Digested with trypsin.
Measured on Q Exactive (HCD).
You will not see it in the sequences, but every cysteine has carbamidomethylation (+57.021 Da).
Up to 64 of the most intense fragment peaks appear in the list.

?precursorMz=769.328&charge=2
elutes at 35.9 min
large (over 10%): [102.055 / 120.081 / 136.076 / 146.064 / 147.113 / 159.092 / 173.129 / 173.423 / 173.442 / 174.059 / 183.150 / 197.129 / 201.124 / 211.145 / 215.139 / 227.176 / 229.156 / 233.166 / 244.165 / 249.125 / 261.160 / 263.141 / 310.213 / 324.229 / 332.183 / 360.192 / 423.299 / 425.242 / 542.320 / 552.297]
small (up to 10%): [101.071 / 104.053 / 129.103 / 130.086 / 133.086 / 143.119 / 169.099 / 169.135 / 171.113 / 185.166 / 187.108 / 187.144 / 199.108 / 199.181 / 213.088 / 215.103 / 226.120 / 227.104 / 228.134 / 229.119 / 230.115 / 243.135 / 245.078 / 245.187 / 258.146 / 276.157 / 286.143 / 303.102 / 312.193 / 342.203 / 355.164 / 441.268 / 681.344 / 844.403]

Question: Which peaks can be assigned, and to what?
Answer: {"147.11": "y1 +K", "276.16": "y2 +E", "552.30": "y4 +YL", "681.34": "y5 +E", "844.40": "y6 +Y", "174.06": "b1 +[Acetyl]-M", "303.10": "b2 +E", "129.10": "y1-H2O", "130.09": "y1-NH3", "258.15": "y2-H2O", "146.06": "a1", "102.06": "Imm-E", "104.05": "Imm-M", "120.08": "Imm-F", "136.08": "Imm-Y"}

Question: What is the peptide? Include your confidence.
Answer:
- [Acetyl]-MEFDEYEYLEK (firm)

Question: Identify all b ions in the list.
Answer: b1 and b2.

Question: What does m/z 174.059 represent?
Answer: m/z 174.059: b1, the first residue (M), charge 1+.

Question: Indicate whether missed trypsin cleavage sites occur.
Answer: Zero missed sites.

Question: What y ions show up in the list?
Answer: y1, y2, y4, y5 and y6.